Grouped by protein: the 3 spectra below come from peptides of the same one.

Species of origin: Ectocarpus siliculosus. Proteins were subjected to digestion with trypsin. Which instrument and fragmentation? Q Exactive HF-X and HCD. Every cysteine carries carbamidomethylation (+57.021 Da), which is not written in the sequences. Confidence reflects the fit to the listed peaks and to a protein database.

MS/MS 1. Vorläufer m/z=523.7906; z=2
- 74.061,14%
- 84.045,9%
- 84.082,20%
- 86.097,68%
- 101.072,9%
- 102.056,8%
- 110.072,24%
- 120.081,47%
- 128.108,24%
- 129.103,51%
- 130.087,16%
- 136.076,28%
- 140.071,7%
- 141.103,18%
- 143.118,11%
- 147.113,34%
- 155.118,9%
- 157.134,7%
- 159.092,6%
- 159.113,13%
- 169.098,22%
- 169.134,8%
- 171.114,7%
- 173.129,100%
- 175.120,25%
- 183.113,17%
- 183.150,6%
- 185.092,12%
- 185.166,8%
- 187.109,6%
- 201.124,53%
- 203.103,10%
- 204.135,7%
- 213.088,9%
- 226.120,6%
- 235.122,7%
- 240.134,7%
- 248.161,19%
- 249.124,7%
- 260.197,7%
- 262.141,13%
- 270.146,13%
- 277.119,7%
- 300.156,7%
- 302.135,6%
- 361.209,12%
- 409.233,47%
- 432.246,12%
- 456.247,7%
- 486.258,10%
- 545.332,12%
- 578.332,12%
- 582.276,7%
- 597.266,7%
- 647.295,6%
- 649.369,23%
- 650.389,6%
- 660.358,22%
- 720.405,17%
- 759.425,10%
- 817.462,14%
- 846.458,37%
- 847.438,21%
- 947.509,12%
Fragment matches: y1 +K = 147.11, y2 +D = 262.14, y3 +V = 361.21, y4 +A = 432.25, y5 +L = 545.33, y6 +D = 660.36, y7 +V = 759.43, y8 +S = 846.46, y9 +T = 947.51, b2 +VT = 201.12, y1-H2O = 129.10, y1-NH3 = 130.09, b2-H2O = 183.11, b3-H2O = 270.15, a2 = 173.13, internal-DLA = 300.16, internal-SVD = 302.14, imm. T = 74.06, imm. K-NH3 = 84.08, imm. L/I = 86.10
Best candidate: VTSVDLAVDK, probability 99%

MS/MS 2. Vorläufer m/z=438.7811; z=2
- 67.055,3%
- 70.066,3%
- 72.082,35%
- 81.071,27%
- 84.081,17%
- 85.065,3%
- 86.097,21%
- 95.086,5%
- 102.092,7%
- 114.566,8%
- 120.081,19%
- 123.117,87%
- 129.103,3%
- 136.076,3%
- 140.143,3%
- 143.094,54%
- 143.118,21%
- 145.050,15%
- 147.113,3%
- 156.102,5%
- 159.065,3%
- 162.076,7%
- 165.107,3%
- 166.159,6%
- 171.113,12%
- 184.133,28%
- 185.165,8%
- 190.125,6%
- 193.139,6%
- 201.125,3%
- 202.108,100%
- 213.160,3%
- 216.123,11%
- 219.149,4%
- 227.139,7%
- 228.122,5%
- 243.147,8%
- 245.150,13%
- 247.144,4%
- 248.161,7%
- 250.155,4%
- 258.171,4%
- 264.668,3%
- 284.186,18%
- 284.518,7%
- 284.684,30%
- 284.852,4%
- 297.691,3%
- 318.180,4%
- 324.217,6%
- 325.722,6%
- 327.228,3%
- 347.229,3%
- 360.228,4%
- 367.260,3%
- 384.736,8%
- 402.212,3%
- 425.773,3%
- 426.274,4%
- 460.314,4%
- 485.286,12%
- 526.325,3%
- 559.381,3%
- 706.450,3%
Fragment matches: y1 +K = 147.11, y2 +T = 248.16, y3 +V = 347.23, y4 +L = 460.31, y5 +V = 559.38, y6 +F = 706.45, b2 +VA = 171.11, b3 +F = 318.18, y1-H2O = 129.10, a2 = 143.12, imm. V = 72.08, imm. K-NH3 = 84.08, imm. L/I = 86.10, imm. F = 120.08
Best candidate: VAFVLVTK, probability 99%

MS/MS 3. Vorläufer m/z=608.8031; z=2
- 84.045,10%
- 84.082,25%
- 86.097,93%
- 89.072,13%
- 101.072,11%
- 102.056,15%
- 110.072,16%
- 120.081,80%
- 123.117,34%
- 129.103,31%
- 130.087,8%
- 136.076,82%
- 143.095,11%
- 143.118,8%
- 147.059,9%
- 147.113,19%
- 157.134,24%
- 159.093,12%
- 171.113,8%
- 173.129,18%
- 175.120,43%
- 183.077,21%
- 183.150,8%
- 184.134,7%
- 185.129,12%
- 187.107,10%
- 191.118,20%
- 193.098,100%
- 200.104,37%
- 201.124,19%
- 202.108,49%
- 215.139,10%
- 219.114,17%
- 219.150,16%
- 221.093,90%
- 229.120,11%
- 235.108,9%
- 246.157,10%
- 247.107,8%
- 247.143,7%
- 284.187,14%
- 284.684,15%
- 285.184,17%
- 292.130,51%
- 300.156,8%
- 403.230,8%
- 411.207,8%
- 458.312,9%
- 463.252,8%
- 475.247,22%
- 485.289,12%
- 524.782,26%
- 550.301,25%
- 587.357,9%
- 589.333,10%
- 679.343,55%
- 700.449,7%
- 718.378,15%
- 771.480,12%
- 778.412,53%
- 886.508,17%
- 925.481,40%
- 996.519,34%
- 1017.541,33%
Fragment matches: y1 +R = 175.12, y3 +VE = 403.23, y4 +F = 550.30, y5 +E = 679.34, y6 +V = 778.41, y7 +F = 925.48, y8 +A = 996.52, b2 +GY = 221.09, b3 +A = 292.13, a2 = 193.10, internal-AF-CO = 191.12, internal-VE-CO = 201.12, internal-AF = 219.11, internal-FV-CO = 219.15, internal-VE = 229.12, internal-YA = 235.11, internal-FV = 247.14, imm. E-H2O = 84.05, imm. E = 102.06, imm. F = 120.08, imm. Y = 136.08
Best candidate: GYAFVEFVER, probability 99%

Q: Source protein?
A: RRM domain-containing protein (Esi_0048_0102, D7G2Q3).

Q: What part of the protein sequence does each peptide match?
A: VTSVDLAVDK (26-35), GYAFVEFVER (42-51), VAFVLVTK (73-80).

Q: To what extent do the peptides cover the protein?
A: 9% coverage, from 28 of 314 residues.